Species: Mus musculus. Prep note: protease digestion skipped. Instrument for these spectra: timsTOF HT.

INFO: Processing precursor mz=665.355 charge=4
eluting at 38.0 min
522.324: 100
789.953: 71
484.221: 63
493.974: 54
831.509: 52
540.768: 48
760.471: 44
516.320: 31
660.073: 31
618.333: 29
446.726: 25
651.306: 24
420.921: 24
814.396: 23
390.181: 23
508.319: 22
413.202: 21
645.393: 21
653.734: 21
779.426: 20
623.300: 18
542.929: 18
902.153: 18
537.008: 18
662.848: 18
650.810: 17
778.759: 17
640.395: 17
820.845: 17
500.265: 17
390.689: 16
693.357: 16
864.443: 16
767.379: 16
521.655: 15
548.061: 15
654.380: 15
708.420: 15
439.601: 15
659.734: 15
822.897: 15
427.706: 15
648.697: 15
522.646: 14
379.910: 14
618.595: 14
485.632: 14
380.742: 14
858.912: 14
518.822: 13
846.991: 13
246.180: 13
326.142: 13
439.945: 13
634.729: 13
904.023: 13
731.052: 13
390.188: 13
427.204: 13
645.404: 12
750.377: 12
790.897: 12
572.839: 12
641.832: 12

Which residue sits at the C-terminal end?
Lysine, K.

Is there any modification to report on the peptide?
The answer is no.

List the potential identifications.
STHYNLHNLYGLTEAIASSRALVK
Reliability: high, 99%
Other possibilities: none

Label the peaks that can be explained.
y15^2 789.953, b8^2 484.221, y8 831.509, b9^2 540.768, y7 760.471, b11^2+i 651.306, y10^2 508.319, b11^2 650.810, b21^3 767.379, y14^2 708.420, y7^2 380.742, y2 246.180, b3 326.142, b7^2 427.204, y11^2 572.839

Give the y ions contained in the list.
y2, y7, y8, y10, y11, y14 and y15.

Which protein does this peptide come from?
Lysosomal alpha-glucosidase (Gaa, P70699), residues 566 to 589.

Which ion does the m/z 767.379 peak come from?
m/z 767.379 is labelled b21^3, which refers to the first 21 residues (STHYNLHNLYGLTEAIASSRA), charge 3+.